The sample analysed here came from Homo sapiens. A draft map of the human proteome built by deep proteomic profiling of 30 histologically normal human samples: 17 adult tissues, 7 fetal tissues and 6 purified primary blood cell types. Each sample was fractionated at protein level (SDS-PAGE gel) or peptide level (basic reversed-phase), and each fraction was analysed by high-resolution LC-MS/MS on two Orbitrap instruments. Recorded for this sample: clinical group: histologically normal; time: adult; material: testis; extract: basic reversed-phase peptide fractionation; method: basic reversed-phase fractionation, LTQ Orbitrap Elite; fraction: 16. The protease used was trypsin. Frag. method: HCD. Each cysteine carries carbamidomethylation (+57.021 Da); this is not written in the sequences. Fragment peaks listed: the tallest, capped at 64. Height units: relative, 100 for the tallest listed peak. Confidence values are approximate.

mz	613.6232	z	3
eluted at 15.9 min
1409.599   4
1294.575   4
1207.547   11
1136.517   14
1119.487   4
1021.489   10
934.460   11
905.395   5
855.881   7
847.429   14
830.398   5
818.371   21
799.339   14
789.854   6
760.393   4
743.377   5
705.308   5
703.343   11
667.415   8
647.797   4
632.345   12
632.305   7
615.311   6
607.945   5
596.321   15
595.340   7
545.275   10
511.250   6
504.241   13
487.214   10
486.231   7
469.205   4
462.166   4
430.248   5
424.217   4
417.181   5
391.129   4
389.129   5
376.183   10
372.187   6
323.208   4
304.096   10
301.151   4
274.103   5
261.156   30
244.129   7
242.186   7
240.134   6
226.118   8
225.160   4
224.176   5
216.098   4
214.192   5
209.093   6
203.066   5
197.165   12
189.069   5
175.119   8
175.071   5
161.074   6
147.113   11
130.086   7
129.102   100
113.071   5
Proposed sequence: KLGMDSADSSSQKQN[+0.9840]NK, confident
Modified residues: deamidation on N15
Elemental formula: C72H123N23O31S
Error: +0.1 ppm
Cleavages seen: 14 of 16
From protein: Acrosomal protein KIAA1210 (KIAA1210, Q9ULL0)
Protein positions: 488-504
Taxon: Homo sapiens
Matched peaks:
1409.599   4 "y13"
1294.575   4 "y12"
1207.547   11 "?"
1136.517   14 "y10"
1119.487   4 "y10-NH3"
1021.489   10 "y9"
934.460   11 "y8"
905.395   5 "b9"
855.881   7 "y16 2+"
847.429   14 "y7"
830.398   5 "y7-NH3"
818.371   21 "b8"
799.339   14 "y15 2+"
789.854   6 "b15 2+"
760.393   4 "y6"
743.377   5 "y6-NH3"
705.308   5 "y13 2+"
703.343   11 "b7"
667.415   8 "?"
647.797   4 "y12 2+"
632.345   12 "?"
632.305   7 "b6"
615.311   6 "y5-NH3"
607.945   5 "prec-NH3 3+"
596.321   15 "?"
595.340   7 "?"
545.275   10 "b5"
511.250   6 "y9 2+"
504.241   13 "y4"
487.214   10 "y4-NH3"
486.231   7 "y4-H2O"
469.205   4 "?"
462.166   4 "?"
430.248   5 "b4"
424.217   4 "y7 2+"
417.181   5 "internal-LGMD"
391.129   4 "internal-GMDS"
389.129   5 "internal-DSAD"
376.183   10 "y3"
372.187   6 "y6-NH3 2+"
323.208   4 "?"
304.096   10 "internal-GMD"
301.151   4 "?"
274.103   5 "internal-DSA"
261.156   30 "y2"
244.129   7 "y2-NH3"
242.186   7 "b2"
240.134   6 "?"
226.118   8 "?"
225.160   4 "b2-NH3"
224.176   5 "b2-H2O"
216.098   4 "internal-SQ"
214.192   5 "a2"
209.093   6 "?"
203.066   5 "internal-DS"
197.165   12 "?"
189.069   5 "internal-GM"
175.119   8 "?"
175.071   5 "internal-SS"
161.074   6 "internal-GM-CO"
147.113   11 "y1"
130.086   7 "y1-NH3"
129.102   100 "y1-H2O"
113.071   5 "?"